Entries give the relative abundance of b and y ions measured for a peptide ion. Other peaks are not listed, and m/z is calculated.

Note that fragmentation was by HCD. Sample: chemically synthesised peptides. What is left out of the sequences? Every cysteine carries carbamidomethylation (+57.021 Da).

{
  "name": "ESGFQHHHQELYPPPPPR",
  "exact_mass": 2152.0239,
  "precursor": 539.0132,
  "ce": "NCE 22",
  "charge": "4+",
  "mz": [233.642,282.169,330.695,369.224,444.202,466.277,498.557,530.908,563.330,609.258,660.383,665.800,747.331,795.858],
  "h": [3,7,48,17,2,45,8,14,28,2,5,19,100,4],
  "ann": ["y(4)++","y(5)++","y(6)++","y(3)","b(11)+++","y(4)","b(12)+++","b(13)+++","y(5)","b(10)++","y(6)","b(11)++","b(12)++","b(13)++"]
}

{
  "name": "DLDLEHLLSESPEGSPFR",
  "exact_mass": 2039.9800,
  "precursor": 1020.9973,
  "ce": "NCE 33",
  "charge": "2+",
  "mz": [175.119,229.118,344.145,419.240,457.229,563.294,586.272,723.331,728.365,789.389,792.886,836.415,849.428,876.421,906.942,949.499,963.484,1005.464,1036.531,1092.496,1205.580,1318.664,1455.723],
  "h": [44,23,53,22,11,31,19,76,42,38,5,54,12,57,5,25,14,23,6,92,100,55,12],
  "ann": ["y(1)","b(2)","b(3)","y(3)","b(4)","y(5)","b(5)","b(6)","y(13)++","y(7)","y(14)++","b(7)","y(15)++","y(8)","y(16)++","b(8)","y(17)++","y(9)","b(9)","y(10)","y(11)","y(12)","y(13)"]
}

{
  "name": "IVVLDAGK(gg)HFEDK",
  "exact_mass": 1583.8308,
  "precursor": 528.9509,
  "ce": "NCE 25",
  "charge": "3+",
  "mz": [147.113,213.160,262.140,312.228,523.257,538.251,580.770,637.312,675.310,686.846,736.381,974.469,1045.506,1160.533],
  "h": [1,20,2,3,8,1,11,21,2,100,19,2,1,2],
  "ann": ["y(1)","b(2)","y(2)","b(3)","y(8)++","y(4)","y(9)++","y(10)++","y(5)","y(11)++","y(12)++","y(7)","y(8)","y(9)"]
}

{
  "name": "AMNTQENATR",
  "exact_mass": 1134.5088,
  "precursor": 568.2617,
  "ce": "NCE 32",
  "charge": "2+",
  "mz": [175.119,203.085,276.167,317.128,461.247,590.289,718.348,819.396,933.438],
  "h": [9,33,6,7,28,60,66,56,100],
  "ann": ["y(1)","b(2)","y(2)","b(3)","y(4)","y(5)","y(6)","y(7)","y(8)"]
}

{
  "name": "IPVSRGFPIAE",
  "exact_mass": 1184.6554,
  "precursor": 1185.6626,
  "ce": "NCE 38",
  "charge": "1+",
  "mz": [148.060,211.144,219.098,310.213,332.182,397.245,429.234,553.346,576.303,610.367,757.436,789.425,854.488,876.457,967.572,975.526,1038.609,1072.579],
  "h": [6,100,12,24,3,16,50,43,12,15,17,11,5,9,5,6,19,12],
  "ann": ["y(1)","b(2)","y(2)","b(3)","y(3)","b(4)","y(4)","b(5)","y(5)","b(6)","b(7)","y(7)","b(8)","y(8)","b(9)","y(9)","b(10)","y(10)"]
}

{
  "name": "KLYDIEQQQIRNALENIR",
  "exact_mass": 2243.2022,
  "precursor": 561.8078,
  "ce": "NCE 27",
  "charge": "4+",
  "mz": [175.119,242.186,288.203,322.690,381.705,402.246,405.250,445.735,452.257,493.281,494.943,509.764,510.607,520.277,531.289,534.286,537.957,549.823,573.793,613.852,633.361,644.373,677.881,741.910,762.403,765.407,800.926,806.432,857.468,890.462,1018.520],
  "h": [9,5,2,3,8,23,8,8,2,26,7,5,5,44,75,15,3,54,3,95,64,19,100,79,31,17,36,15,5,11,4],
  "ann": ["y(1)","b(2)","y(2)","y(5)++","b(6)++","y(3)","b(3)","b(7)++","y(11)+++","y(8)++","y(12)+++","b(8)++","b(12)+++","b(4)","y(4)","b(13)+++","y(13)+++","y(9)++","b(9)++","y(10)++","b(5)","y(5)","y(11)++","y(12)++","b(6)","b(12)++","b(13)++","y(13)++","b(14)++","b(7)","b(8)"]
}

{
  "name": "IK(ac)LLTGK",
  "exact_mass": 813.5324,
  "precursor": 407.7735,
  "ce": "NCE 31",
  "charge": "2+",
  "mz": [147.113,204.134,284.197,305.182,351.231,397.281,418.266,510.365,531.350,701.456],
  "h": [16,37,72,80,8,31,44,2,100,96],
  "ann": ["y(1)","y(2)","b(2)","y(3)","y(6)++","b(3)","y(4)","b(4)","y(5)","y(6)"]
}

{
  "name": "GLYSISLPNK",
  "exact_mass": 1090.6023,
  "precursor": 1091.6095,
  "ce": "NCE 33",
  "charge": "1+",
  "mz": [147.113,171.113,261.156,334.176,358.208,421.208,471.293,534.292,558.325,621.324,671.409,734.408,758.441,921.504],
  "h": [2,2,10,9,100,14,17,4,23,8,7,3,8,4],
  "ann": ["y(1)","b(2)","y(2)","b(3)","y(3)","b(4)","y(4)","b(5)","y(5)","b(6)","y(6)","b(7)","y(7)","y(8)"]
}

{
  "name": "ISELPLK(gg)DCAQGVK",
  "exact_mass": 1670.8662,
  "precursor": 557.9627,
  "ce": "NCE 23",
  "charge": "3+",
  "mz": [147.113,201.123,303.203,330.166,431.261,443.250,448.266,502.298,505.779,510.251,540.303,566.793,615.319,653.387,662.329,671.861,736.382,777.356,779.898,1019.494,1229.631],
  "h": [4,15,3,13,2,9,1,3,1,8,2,2,100,2,5,23,30,13,71,2,4],
  "ann": ["y(1)","b(2)","y(3)","b(3)","y(4)","b(4)","b(7)++","y(5)","b(8)++","y(8)++","b(5)","y(9)++","y(10)++","b(6)","y(6)","y(11)++","y(12)++","y(7)","y(13)++","y(8)","y(10)"]
}